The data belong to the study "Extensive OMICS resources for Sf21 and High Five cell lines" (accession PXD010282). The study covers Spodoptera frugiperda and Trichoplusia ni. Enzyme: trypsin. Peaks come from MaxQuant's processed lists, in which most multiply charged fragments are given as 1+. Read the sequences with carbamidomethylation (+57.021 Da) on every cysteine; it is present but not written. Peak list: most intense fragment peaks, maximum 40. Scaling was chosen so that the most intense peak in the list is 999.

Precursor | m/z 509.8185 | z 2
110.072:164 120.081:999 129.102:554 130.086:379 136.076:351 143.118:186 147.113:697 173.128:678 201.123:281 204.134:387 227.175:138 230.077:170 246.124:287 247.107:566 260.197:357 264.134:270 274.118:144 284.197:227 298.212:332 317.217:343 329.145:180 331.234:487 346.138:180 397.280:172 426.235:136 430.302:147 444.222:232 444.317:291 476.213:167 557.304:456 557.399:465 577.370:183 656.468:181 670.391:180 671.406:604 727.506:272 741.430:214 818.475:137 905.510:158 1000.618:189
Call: QYAVLIALK
Probability: 99%
PTMs: none; Chemical formula: C49H83N11O12; Monoisotopic mass: 1017.6223 Da; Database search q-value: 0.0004
Fragment ions: 129.102 -> y1-H2O, 130.086 -> y1-NH3, 136.076 -> immonium Y, 147.113 -> y1, 227.175 -> internal LI, 260.197 -> y2, 264.134 -> a2, 274.118 -> b2-H2O, 284.197 -> internal AVL, 298.212 -> internal LIA, 331.234 -> y3, 346.138 -> b3-NH3, 397.280 -> internal AVLI, 444.222 -> b4-H2O, 444.317 -> y4, 557.304 -> b5-H2O, 557.399 -> y5, 656.468 -> y6, 670.391 -> b6-H2O, 727.506 -> y7, 741.430 -> b7-H2O